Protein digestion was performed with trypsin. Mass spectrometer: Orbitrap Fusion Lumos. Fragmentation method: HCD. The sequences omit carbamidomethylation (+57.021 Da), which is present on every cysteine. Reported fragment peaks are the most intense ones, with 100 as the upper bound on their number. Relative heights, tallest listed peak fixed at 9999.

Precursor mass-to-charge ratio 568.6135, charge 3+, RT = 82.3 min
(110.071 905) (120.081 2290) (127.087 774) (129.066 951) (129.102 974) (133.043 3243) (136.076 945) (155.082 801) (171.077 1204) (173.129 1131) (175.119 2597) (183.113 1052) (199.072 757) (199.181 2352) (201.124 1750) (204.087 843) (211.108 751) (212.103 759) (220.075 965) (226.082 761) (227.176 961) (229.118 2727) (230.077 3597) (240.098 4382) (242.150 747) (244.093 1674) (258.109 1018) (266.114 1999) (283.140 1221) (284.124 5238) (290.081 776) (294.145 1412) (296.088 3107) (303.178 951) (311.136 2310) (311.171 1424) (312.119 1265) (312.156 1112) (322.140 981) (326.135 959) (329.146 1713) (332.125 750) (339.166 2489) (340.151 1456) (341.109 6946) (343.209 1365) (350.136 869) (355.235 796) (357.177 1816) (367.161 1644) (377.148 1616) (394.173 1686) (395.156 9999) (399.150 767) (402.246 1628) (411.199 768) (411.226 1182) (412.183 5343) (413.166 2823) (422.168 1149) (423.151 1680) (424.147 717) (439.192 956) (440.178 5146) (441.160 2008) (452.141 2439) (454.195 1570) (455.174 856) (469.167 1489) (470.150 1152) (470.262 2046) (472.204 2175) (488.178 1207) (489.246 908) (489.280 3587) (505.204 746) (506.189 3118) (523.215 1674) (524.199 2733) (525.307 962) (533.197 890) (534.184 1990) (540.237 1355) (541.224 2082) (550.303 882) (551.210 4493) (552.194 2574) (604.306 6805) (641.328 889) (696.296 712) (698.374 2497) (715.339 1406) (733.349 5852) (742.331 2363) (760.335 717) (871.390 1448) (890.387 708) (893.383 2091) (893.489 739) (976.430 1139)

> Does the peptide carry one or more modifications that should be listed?
Yes, it carries deamidation on N10.

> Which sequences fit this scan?
1) IIQDIDLCEN(deam)SVQR (confidence 0.99)

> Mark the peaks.
y5 604.31 | y6 733.35 | y4 489.28 | imm(C(cam)) 133.04 | y1 175.12 | b6 698.37 | a2 199.18 | y7 893.38 | b4 470.26 | y3 402.25 | y5-NH3²⁺ 294.15 | y6-H2O 715.34 | b2 227.18 | y2 303.18 | b3 355.24

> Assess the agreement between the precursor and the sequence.
The expected m/z is 568.6138, making the error -0.5 ppm.

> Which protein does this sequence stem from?
Tumor necrosis factor receptor superfamily member 11B (TNFRSF11B, O00300), residues 270 to 283.

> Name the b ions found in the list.
b2, b3, b4 and b6.

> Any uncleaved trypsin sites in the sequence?
Missed sites: 0.